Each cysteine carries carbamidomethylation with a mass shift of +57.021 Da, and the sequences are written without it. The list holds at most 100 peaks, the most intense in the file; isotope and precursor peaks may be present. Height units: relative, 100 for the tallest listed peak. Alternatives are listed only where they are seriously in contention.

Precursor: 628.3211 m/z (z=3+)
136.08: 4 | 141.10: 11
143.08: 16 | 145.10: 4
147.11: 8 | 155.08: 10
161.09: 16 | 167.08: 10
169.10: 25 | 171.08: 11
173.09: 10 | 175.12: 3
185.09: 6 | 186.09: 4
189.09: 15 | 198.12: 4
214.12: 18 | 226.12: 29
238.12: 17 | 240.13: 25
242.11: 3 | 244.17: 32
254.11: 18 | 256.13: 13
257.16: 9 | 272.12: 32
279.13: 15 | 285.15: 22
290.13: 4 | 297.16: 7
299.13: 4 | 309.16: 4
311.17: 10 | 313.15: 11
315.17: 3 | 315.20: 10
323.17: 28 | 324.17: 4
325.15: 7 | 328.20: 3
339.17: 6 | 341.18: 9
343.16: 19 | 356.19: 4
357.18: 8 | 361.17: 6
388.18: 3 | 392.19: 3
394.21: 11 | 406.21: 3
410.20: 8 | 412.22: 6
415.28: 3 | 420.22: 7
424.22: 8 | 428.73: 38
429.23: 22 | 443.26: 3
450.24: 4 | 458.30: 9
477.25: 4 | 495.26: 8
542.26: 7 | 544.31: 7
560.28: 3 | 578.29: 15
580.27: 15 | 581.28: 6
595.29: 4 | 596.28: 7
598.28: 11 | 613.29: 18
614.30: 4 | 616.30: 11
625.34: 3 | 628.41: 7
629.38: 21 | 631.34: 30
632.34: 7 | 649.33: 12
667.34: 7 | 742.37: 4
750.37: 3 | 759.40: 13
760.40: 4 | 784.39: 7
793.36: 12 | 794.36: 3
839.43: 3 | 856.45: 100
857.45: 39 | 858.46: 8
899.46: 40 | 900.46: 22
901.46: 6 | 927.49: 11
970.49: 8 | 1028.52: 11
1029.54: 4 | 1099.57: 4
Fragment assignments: 856.45 [y8] | 857.45 [y8 isotope] | 428.73 [y8(2+)] | 272.12 [b3-H2O] | 244.17 [y2] | 631.34 [y6] | 226.12 [PQ internal] | 169.10 [AP internal] | 240.13 [APA internal] | 429.23 [y8(2+) isotope] | 343.16 [b4-H2O] | 613.29 [PQSTQA internal] | 238.12 [APS-H2O internal] | 161.09 [a2] | 143.08 [AA internal] | 189.09 [b2] | 256.13 [APS internal] | 759.40 [y7] | 171.08 [b2-H2O] | 141.10 [AP-CO internal] | 598.28 [b7-H2O] | 616.30 [b7] | 927.49 [y9] | 313.15 [PQS internal] | 155.08 [TA-H2O internal] | 173.09 [TA internal] | 311.17 [APAA internal] | 315.20 [y3] | 167.08 [PS-H2O internal] | 341.18 [PAAT internal] | 357.18 [STAP internal] | 858.46 [y8 2nd isotope] | 495.26 [PSAPAA internal] | 147.11 [y1] | 424.22 [PSAPA internal] | 632.34 [y6 isotope] | 544.31 [y5] | 420.22 [y8-NH3(2+)] | 297.16 [APQ internal] | 784.39 [b9] | 185.09 [PS internal] | 361.17 [b4] | 742.37 [y7-NH3] | 1099.57 [y11] | 290.13 [b3] | 145.10 [TA-CO internal] | 198.12 [PQ-CO internal] | 839.43 [y8-NH3] | 443.26 [y4] | 388.18 [STQA internal] | 625.34 [y13-H2O(2+)] | 315.17 [AATA internal]
Proposed peptides: {"TSTAPSAPAATAPQSTQAPK": 0.99}
Modified residues: none | Formula: C79H131N23O30 | Theoretical neutral mass: 1881.9432 Da | Mass error: -0.9 ppm | Measured neutral mass: 1881.941 Da | Stretches of unproven order: T1-S2, P5-A7, P8-A9, A10-T11

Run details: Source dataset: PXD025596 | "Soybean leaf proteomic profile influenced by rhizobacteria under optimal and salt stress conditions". The material is from Glycine max. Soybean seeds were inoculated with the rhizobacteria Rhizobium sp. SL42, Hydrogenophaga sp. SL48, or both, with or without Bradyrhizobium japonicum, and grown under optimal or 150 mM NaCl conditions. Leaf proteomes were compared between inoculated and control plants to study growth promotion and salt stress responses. Experimental condition: material: leaf; setting: growth chamber, vermiculite; time: 28 days after planting. The enzyme used for digestion was trypsin. For these measurements the instrument was Q Exactive HF.